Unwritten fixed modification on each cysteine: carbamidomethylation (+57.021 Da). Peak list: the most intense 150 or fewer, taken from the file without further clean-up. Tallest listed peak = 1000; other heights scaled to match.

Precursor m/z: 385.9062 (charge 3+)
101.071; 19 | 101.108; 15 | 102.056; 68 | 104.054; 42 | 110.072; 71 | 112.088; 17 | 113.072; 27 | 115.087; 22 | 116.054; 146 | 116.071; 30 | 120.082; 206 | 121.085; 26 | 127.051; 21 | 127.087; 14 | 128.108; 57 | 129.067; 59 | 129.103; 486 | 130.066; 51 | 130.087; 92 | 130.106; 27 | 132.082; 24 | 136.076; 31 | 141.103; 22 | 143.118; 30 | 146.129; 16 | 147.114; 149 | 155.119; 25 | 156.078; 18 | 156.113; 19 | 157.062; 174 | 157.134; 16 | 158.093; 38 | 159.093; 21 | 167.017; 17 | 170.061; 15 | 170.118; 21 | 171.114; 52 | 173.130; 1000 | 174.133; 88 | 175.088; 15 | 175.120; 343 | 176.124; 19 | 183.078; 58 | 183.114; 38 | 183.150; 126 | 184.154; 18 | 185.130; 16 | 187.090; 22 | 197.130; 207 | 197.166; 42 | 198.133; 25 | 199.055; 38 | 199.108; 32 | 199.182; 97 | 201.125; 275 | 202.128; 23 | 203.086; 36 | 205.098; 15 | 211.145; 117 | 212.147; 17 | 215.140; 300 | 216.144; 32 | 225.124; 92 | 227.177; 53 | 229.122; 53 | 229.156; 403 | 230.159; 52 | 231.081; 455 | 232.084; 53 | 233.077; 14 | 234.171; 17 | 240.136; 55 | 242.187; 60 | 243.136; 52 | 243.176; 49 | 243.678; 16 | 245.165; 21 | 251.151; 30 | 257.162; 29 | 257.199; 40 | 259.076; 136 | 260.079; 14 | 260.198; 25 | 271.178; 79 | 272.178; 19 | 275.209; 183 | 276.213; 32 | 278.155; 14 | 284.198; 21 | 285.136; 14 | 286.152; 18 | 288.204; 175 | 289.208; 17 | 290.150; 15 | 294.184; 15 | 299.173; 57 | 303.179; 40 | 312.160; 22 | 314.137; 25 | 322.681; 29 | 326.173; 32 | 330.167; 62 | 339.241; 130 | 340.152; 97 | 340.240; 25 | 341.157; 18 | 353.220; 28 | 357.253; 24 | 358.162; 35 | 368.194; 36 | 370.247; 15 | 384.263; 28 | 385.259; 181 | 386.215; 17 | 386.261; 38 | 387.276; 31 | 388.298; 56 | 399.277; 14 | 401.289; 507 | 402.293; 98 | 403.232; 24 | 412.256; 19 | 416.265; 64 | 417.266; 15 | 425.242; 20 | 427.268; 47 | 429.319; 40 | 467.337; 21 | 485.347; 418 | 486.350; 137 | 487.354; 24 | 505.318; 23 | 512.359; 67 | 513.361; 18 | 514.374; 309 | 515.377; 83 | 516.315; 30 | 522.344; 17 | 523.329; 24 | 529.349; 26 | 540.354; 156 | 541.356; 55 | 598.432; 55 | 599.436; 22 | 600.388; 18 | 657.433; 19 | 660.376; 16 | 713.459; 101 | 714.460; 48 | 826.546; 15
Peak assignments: 101.108 immonium K | 102.056 immonium E | 129.103 y1-18 | 130.087 y1-17 | 130.106 y1-18+i | 147.114 y1 | 173.130 a2 | 174.133 a2+i | 183.114 b2-18 | 201.125 b2 | 202.128 b2+i | 243.176 y4(2+) | 243.678 y4(2+)+i | 257.199 y2-18 | 275.209 y2 | 276.213 y2+i | 312.160 b3-18 | 326.173 internal DIP | 330.167 b3 | 339.241 internal PLK | 340.152 internal EID-18 | 341.157 internal EID-18+i | 358.162 internal EID | 388.298 y3 | 425.242 b4-18 | 467.337 y4-18 | 485.347 y4 | 486.350 y4+i | 487.354 y4+2i | 598.432 y5 | 599.436 y5+i | 713.459 y6 | 714.460 y6+i | 826.546 y7
Possible identities:
- SLEIDIPLKK, probability 99%
Mods: none
Monoisotopic mass: 1154.6911 Da
Share of listed intensity explained: 35%
Protein match: Uncharacterized protein (CAALFM_C205220CA, A0A1D8PHC5)
Protein positions: 142-151
Taxon: Candida albicans
Observed mass: 1154.697 Da

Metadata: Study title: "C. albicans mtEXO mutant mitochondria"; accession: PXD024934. Material from Candida albicans was analysed. Sample conditions: material: isolated mitochondria; extract: FASP trypsin digest. The digesting enzyme was trypsin. The instrument was LTQ Orbitrap Elite, and the fragmentation method was HCD.